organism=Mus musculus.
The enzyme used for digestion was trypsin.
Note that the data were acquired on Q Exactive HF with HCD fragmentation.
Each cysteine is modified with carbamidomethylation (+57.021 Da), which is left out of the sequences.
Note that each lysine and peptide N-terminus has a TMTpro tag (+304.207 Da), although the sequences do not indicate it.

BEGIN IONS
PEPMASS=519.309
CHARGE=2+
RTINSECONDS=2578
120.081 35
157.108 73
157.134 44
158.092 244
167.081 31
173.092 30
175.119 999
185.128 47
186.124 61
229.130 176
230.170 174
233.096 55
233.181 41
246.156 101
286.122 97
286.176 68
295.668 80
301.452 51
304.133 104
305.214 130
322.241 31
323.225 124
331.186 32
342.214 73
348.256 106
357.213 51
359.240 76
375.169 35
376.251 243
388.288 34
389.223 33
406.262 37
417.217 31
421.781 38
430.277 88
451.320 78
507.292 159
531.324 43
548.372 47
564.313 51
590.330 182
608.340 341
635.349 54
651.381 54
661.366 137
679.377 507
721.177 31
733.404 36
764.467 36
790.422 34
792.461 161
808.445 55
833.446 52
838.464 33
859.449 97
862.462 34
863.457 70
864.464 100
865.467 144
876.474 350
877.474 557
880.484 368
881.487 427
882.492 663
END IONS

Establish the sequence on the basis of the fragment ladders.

The precursor sits at m/z 519.309 with charge 2+, so the neutral mass is 1036.603 Da.

y ions, from the C-terminus, starting at water plus a proton (19.018):
y1 175.119: +156.101 = R
y2 246.156: +71.037 = A
y3 359.240: +113.084 = L/I
y4 430.277: +71.037 = A
y5 531.324: +101.047 = T
Final y -> MH+: 506.29 = tentatively A + M, or T + T, after taking off the terminal +304.21, order unknown

b series from the N-terminal end, starting value H+ (1.007):
b1 376.251: +375.244 = A with the terminal +304.21
b2 507.292: +131.041 = M
b3 608.340: +101.048 = T
b4 679.377: +71.037 = A
b5 792.461: +113.084 = L/I
From the last b ion to the whole peptide (MH+ - H2O): 227.14 = tentatively A + R, or L/I + N, or Q + V, order unknown

For the matched peptide, AMTALAR, the calculated mass is 1036.602 Da. The steps do not tell L from I, so the letters chosen there are not shown by the ladders.

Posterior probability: 99%
Annotated peaks: y1 175.119, y2 246.156, y3 359.240, y4 430.277, y5 531.324, b1 376.251, b2 507.292, b3 608.340, b4 679.377, b5 792.461, y1-H2O 157.108, y1-NH3 158.092, y2-NH3 229.130, y3-NH3 342.214, b3-H2O 590.330, b4-H2O 661.366, a1 348.256, a4 651.381, a5 764.467, int. AL-CO 157.134, int. TA 173.092, int. AL 185.128, int. MT 233.096, int. MTA-H2O 286.122, int. TAL 286.176, int. MTA 304.133, int. TALA 357.213, int. MTAL 417.217, tag ion 305.214